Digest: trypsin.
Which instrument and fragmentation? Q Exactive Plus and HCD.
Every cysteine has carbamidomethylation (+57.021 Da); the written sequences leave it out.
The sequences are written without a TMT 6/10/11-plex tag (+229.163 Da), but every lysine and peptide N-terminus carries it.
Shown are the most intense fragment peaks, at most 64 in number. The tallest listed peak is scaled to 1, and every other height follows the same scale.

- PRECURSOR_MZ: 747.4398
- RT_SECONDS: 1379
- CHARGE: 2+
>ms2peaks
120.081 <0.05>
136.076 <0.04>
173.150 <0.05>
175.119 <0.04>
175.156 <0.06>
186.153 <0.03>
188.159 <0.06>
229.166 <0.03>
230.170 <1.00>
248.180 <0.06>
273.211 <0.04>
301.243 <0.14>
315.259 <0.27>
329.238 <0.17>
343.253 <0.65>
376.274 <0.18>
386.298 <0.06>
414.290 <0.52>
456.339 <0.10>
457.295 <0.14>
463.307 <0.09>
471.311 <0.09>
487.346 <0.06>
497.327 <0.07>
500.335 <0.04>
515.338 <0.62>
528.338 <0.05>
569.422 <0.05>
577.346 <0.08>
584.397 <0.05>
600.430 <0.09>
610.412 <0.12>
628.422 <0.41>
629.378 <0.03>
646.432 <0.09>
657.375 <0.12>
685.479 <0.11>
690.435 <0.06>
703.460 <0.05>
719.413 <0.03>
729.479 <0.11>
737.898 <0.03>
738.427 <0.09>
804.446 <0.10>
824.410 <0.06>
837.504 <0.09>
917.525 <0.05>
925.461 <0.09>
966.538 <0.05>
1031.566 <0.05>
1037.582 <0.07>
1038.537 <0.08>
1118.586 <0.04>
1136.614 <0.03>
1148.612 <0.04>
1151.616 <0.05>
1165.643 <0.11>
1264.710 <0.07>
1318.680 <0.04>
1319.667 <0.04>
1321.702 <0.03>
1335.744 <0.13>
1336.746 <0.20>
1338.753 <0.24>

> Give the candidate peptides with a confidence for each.
VQAEFLNSK (prob. 99%)

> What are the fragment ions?
imm F at 120.081, intact tag at 230.170, a(1) at 301.243, b(1) at 329.238, y(1) at 376.274, b(2) at 457.295, y(2) at 463.307, a(3) at 500.335, b(3) at 528.338, y(3) at 577.346, a(4) at 629.378, b(4) at 657.375, y(4) at 690.435, p-18^2 at 738.427, b(5) at 804.446, y(5) at 837.504, b(6) at 917.525, y(6) at 966.538, b(7) at 1031.566, y(7) at 1037.582, b(8) at 1118.586, y(8)-17 at 1148.612, y(8) at 1165.643

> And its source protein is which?
CD109 antigen (CD109, A0A8V0X5U5), residues 440 to 448.